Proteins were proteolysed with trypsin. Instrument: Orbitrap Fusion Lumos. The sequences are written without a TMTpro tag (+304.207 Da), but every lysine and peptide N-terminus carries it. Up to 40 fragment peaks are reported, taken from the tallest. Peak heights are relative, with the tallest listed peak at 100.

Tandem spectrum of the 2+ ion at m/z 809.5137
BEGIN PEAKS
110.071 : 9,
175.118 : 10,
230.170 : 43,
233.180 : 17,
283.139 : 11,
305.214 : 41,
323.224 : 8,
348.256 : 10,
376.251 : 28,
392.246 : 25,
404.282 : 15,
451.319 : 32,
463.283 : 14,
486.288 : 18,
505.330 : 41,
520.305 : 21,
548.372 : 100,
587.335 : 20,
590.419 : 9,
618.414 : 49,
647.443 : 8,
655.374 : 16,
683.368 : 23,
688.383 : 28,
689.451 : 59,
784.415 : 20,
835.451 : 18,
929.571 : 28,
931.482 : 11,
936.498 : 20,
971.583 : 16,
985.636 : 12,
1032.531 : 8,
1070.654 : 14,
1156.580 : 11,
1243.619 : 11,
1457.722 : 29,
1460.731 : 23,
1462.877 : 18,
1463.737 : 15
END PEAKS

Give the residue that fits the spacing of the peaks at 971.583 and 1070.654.
Gap 99.071: valine (V), residue mass 99.068.

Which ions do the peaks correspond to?
451.319 y1 +K
548.372 y2 +P
647.443 y3 +V
929.571 y6 +PGQ
392.246 b1 +S
505.330 b2 +L
618.414 b3 +L
689.451 b4 +A
971.583 b7 +PGQ
1070.654 b8 +V
590.419 a3
283.139 internal PGQ
305.214 cleaved tag

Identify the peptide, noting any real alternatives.
SLLAPGQVPK (firm, 99%)

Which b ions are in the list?
b1, b2, b3, b4, b7 and b8.

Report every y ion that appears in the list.
y1, y2, y3 and y6.

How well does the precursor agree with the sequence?
The calculated m/z is 809.5128, so the error is +1.1 ppm.